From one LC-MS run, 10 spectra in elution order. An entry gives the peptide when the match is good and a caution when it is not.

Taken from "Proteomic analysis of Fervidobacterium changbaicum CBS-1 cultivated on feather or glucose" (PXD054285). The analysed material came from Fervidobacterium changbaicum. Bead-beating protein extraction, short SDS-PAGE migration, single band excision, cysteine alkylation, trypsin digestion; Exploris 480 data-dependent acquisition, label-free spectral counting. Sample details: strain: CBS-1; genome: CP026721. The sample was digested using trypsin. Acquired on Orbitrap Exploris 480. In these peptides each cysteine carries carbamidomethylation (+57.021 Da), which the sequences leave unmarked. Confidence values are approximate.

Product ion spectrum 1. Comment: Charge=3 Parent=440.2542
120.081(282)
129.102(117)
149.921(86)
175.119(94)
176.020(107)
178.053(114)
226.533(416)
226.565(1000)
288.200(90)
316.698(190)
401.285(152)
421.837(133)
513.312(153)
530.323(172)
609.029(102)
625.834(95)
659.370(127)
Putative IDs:
#1 LRKDFEELLR | firm
Precursor error: +0.2 ppm | Matched intensity: 31% | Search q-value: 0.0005
Peak labels:
120.081(282) (F immonium)
129.102(117) (n/a)
149.921(86) (n/a)
175.119(94) (y1)
176.020(107) (n/a)
178.053(114) (n/a)
226.533(416) (n/a)
226.565(1000) (n/a)
288.200(90) (y2)
316.698(190) (n/a)
401.285(152) (y3)
421.837(133) (n/a)
513.312(153) (b4)
530.323(172) (y4)
609.029(102) (n/a)
625.834(95) (n/a)
659.370(127) (y5)

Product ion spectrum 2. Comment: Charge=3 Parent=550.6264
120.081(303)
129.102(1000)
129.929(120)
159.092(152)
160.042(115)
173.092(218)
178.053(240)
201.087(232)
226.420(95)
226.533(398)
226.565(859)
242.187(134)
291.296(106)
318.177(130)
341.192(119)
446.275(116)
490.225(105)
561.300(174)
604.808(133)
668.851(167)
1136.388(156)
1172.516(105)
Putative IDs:
#1 AELKLGGFSWDKNGK | good
Precursor error: +0.0 ppm | Matched intensity: 51% | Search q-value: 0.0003 | Species: Fervidobacterium changbaicum
Peak labels:
120.081(303) (F immonium)
129.102(1000) (y1-H2O)
129.929(120) (n/a)
159.092(152) (W immonium)
160.042(115) (n/a)
173.092(218) (a2)
178.053(240) (n/a)
201.087(232) (b2)
226.420(95) (n/a)
226.533(398) (n/a)
226.565(859) (n/a)
242.187(134) (n/a)
291.296(106) (n/a)
318.177(130) (y3)
341.192(119) (n/a)
446.275(116) (y4)
490.225(105) (n/a)
561.300(174) (y5)
604.808(133) (y11(2+))
668.851(167) (y12(2+))
1136.388(156) (n/a)
1172.516(105) (n/a)

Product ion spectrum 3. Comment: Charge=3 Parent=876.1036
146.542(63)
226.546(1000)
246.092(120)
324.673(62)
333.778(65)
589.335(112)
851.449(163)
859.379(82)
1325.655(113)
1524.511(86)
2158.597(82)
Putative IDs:
#1 MNIKESVNASNLGGSSWYVLQNSK | tentative
Peak labels:
146.542(63) (n/a)
226.546(1000) (n/a)
246.092(120) (b2)
324.673(62) (n/a)
333.778(65) (n/a)
589.335(112) (y5)
851.449(163) (y7)
859.379(82) (n/a)
1325.655(113) (y12)
1524.511(86) (n/a)
2158.597(82) (n/a)

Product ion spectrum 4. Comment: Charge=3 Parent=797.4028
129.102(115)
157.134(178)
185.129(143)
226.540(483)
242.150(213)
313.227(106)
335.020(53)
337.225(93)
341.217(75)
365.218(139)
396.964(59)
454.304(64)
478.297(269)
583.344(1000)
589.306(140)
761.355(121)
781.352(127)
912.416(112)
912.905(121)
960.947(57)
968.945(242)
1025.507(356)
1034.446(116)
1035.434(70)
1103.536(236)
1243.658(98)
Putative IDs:
#1 ALGVILFDREEIGSEGDSGAQAR | good
Precursor error: -0.3 ppm | Matched intensity: 46% | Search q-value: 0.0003
Peak labels:
129.102(115) (n/a)
157.134(178) (a2)
185.129(143) (b2)
226.540(483) (n/a)
242.150(213) (b3)
313.227(106) (n/a)
335.020(53) (n/a)
337.225(93) (n/a)
341.217(75) (b4)
365.218(139) (n/a)
396.964(59) (n/a)
454.304(64) (b5)
478.297(269) (n/a)
583.344(1000) (n/a)
589.306(140) (y6)
761.355(121) (y8)
781.352(127) (y15(2+))
912.416(112) (y17(2+))
912.905(121) (n/a)
960.947(57) (n/a)
968.945(242) (y18(2+))
1025.507(356) (y19(2+))
1034.446(116) (y11)
1035.434(70) (n/a)
1103.536(236) (y21(2+))
1243.658(98) (b11)

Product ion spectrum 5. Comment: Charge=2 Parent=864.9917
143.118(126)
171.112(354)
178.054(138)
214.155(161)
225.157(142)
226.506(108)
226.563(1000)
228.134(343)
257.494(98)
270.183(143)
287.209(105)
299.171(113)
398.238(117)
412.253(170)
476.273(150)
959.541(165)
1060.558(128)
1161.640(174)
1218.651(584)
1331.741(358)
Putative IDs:
#1 VAVQLGTTGDLVVSEIK | good
Precursor error: +1.1 ppm | Matched intensity: 60% | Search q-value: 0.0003
Peak labels:
143.118(126) (a2)
171.112(354) (b2)
178.054(138) (n/a)
214.155(161) (n/a)
225.157(142) (n/a)
226.506(108) (n/a)
226.563(1000) (n/a)
228.134(343) (internal-VQ)
257.494(98) (n/a)
270.183(143) (b3)
287.209(105) (n/a)
299.171(113) (internal-AVQ)
398.238(117) (b4)
412.253(170) (internal-AVQL)
476.273(150) (y4)
959.541(165) (y9)
1060.558(128) (n/a)
1161.640(174) (y11)
1218.651(584) (y12)
1331.741(358) (y13)

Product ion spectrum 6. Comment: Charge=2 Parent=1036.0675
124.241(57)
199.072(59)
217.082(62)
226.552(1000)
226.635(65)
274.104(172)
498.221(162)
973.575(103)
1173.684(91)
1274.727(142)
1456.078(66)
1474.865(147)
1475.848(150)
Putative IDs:
#1 [Gln->pyro-Glu]-QLSEGVSLTTVELSNGKVVK | good
Precursor error: -0.2 ppm | Matched intensity: 36% | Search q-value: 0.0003
Peak labels:
124.241(57) (n/a)
199.072(59) (n/a)
217.082(62) (n/a)
226.552(1000) (n/a)
226.635(65) (n/a)
274.104(172) (internal-SEG)
498.221(162) (b5)
973.575(103) (y9)
1173.684(91) (y11)
1274.727(142) (y12)
1456.078(66) (n/a)
1474.865(147) (y14)
1475.848(150) (n/a)

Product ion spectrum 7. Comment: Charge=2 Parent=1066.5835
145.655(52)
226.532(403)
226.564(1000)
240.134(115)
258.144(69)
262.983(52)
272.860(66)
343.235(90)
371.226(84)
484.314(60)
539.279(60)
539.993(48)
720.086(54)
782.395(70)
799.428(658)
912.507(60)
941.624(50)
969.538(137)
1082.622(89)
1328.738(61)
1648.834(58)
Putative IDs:
#1 VSAIIGTYSSALGIPGAEIANK | tentative
#2 VSAILGTYSSALGIPGAEIANK | tentative
Peak labels, assuming the first:
145.655(52) (n/a)
226.532(403) (n/a)
226.564(1000) (n/a)
240.134(115) (b3-H2O)
258.144(69) (b3)
262.983(52) (n/a)
272.860(66) (n/a)
343.235(90) (a4)
371.226(84) (b4)
484.314(60) (b5)
539.279(60) (internal-PGAEIA)
539.993(48) (n/a)
720.086(54) (n/a)
782.395(70) (y8-NH3)
799.428(658) (y8)
912.507(60) (y9)
941.624(50) (n/a)
969.538(137) (y10)
1082.622(89) (y11)
1328.738(61) (n/a)
1648.834(58) (y17)

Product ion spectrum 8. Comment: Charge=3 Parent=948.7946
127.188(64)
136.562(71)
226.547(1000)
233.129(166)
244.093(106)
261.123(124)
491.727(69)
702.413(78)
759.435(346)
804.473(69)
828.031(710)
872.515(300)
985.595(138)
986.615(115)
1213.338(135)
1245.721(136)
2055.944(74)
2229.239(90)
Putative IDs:
#1 ENIGYTFAGGDGSESNPYLIGTVNQLK | tentative
Peak labels:
127.188(64) (n/a)
136.562(71) (n/a)
226.547(1000) (n/a)
233.129(166) (n/a)
244.093(106) (b2)
261.123(124) (n/a)
491.727(69) (n/a)
702.413(78) (y6)
759.435(346) (y7)
804.473(69) (n/a)
828.031(710) (n/a)
872.515(300) (y8)
985.595(138) (y9)
986.615(115) (n/a)
1213.338(135) (n/a)
1245.721(136) (y11)
2055.944(74) (n/a)
2229.239(90) (n/a)

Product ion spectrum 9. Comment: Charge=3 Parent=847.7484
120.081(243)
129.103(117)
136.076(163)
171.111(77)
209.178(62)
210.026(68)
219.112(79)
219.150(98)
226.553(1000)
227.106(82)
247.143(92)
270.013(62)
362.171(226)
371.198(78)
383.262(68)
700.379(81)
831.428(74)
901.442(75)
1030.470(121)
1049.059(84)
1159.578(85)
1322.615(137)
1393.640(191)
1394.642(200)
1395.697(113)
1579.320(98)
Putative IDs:
#1 VFDVAFAADLVAYEEAHEFLER | tentative
Peak labels:
120.081(243) (F immonium)
129.103(117) (n/a)
136.076(163) (Y immonium)
171.111(77) (n/a)
209.178(62) (n/a)
210.026(68) (n/a)
219.112(79) (n/a)
219.150(98) (a2)
226.553(1000) (n/a)
227.106(82) (n/a)
247.143(92) (b2)
270.013(62) (n/a)
362.171(226) (b3)
371.198(78) (n/a)
383.262(68) (n/a)
700.379(81) (n/a)
831.428(74) (n/a)
901.442(75) (y7)
1030.470(121) (n/a)
1049.059(84) (n/a)
1159.578(85) (n/a)
1322.615(137) (y10)
1393.640(191) (y11)
1394.642(200) (y11+i)
1395.697(113) (n/a)
1579.320(98) (n/a)

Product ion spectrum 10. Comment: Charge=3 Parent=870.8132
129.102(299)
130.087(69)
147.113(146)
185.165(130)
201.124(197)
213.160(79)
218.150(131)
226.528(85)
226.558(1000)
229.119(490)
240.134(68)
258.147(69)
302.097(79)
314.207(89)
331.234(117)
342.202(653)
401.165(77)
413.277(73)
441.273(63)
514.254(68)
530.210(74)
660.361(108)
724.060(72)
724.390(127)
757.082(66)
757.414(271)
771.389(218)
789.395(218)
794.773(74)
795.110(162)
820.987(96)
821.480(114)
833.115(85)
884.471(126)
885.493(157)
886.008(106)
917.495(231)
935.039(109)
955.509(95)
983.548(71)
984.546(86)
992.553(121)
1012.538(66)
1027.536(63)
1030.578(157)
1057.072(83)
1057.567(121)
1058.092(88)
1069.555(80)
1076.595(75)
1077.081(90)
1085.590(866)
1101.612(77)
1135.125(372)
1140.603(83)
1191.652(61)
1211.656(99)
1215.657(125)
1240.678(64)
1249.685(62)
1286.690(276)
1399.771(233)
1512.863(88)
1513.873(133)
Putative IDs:
#1 LDIVGEDVEKIIANALKEAEELAK | firm
Precursor error: +0.5 ppm | Matched intensity: 72% | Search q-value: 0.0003
Peak labels:
129.102(299) (y1-H2O)
130.087(69) (y1-NH3)
147.113(146) (y1)
185.165(130) (internal-IV-CO)
201.124(197) (a2)
213.160(79) (internal-IV)
218.150(131) (y2)
226.528(85) (n/a)
226.558(1000) (n/a)
229.119(490) (b2)
240.134(68) (internal-EK-H2O)
258.147(69) (internal-EK)
302.097(79) (internal-GED)
314.207(89) (a3)
331.234(117) (y3)
342.202(653) (b3)
401.165(77) (internal-VGED)
413.277(73) (a4)
441.273(63) (b4)
514.254(68) (n/a)
530.210(74) (n/a)
660.361(108) (y6)
724.060(72) (n/a)
724.390(127) (n/a)
757.082(66) (y21(3+))
757.414(271) (n/a)
771.389(218) (y7-H2O)
789.395(218) (y7)
794.773(74) (y22(3+))
795.110(162) (y22(3+)+i)
820.987(96) (y15(2+))
821.480(114) (n/a)
833.115(85) (y23(3+))
884.471(126) (n/a)
885.493(157) (n/a)
886.008(106) (n/a)
917.495(231) (y8)
935.039(109) (y17(2+))
955.509(95) (n/a)
983.548(71) (y18-H2O(2+))
984.546(86) (n/a)
992.553(121) (y18(2+))
1012.538(66) (n/a)
1027.536(63) (n/a)
1030.578(157) (y9)
1057.072(83) (y19(2+))
1057.567(121) (y19(2+)+i)
1058.092(88) (n/a)
1069.555(80) (n/a)
1076.595(75) (n/a)
1077.081(90) (y20-NH3(2+))
1085.590(866) (y20(2+))
1101.612(77) (y10)
1135.125(372) (y21(2+))
1140.603(83) (b21(2+))
1191.652(61) (y22(2+))
1211.656(99) (b11)
1215.657(125) (y11)
1240.678(64) (n/a)
1249.685(62) (n/a)
1286.690(276) (y12)
1399.771(233) (y13)
1512.863(88) (y14)
1513.873(133) (y14+i)